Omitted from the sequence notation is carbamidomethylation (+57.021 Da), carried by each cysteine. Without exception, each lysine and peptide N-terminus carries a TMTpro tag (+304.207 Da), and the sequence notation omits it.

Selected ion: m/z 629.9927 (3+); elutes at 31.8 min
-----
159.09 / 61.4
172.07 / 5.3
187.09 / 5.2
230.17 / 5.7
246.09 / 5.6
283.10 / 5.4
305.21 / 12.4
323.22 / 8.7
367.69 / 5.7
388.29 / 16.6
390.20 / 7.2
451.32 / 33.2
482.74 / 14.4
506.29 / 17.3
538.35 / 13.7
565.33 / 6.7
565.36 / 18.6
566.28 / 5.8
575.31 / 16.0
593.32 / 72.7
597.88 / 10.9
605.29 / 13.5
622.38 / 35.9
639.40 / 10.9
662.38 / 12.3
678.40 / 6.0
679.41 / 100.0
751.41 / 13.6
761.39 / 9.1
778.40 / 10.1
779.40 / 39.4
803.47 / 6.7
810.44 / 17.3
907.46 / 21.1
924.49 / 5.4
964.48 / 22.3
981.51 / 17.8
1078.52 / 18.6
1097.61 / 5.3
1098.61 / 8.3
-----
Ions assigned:
| m/z | ion |
|---|---|
| 451.32 | y1 +K |
| 565.36 | y2 +N |
| 622.38 | y3 +G |
| 679.41 | y4 +G |
| 810.44 | y5 +M |
| 924.49 | y6 +N |
| 981.51 | y7 +G |
| 506.29 | b2 +SN |
| 593.32 | b3 +S |
| 779.40 | b4 +W |
| 907.46 | b5 +Q |
| 964.48 | b6 +G |
| 1078.52 | b7 +N |
| 662.38 | y4-NH3 |
| 482.74 | y7-NH3++ |
| 575.31 | b3-H2O |
| 761.39 | b4-H2O |
| 565.33 | a3 |
| 751.41 | a4 |
| 172.07 | GN internal |
| 246.09 | NM internal |
| 159.09 | imm W |
| 305.21 | intact tag |
Sequence: SNSWQGNMGGNK
Confidence in the match: very strong, 99%
PTMs: only the fixed ones
Error: +0.4 ppm
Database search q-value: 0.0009
Measured neutral mass: 1886.956 Da
Residues the ladder does not order: S1-N2

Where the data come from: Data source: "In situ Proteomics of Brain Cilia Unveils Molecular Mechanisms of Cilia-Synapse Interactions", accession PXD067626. organism=Mus musculus. Experimental condition: extract: streptavidin-enriched biotinylated proteins; fraction: fraction 9. Cleaved with trypsin. The spectra were recorded with HCD fragmentation.